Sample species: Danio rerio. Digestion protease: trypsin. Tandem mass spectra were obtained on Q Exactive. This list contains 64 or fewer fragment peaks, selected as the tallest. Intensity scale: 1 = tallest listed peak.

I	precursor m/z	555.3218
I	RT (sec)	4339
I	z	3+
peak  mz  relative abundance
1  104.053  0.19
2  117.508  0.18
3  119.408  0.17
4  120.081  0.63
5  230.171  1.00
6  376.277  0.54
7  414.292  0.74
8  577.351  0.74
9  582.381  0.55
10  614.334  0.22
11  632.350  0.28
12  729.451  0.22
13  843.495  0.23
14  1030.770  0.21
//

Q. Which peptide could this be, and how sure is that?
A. (+229.16)-IAPAFNMLSNK(+229.16)
Conf.: 99%

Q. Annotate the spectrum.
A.
cleaved tag	230.171
b2	414.292
y3	577.351
Imm-F	120.081
b4	582.381
y1	376.277
b6	843.495
b5	729.451
Imm-M	104.053

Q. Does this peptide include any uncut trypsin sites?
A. Count: 0.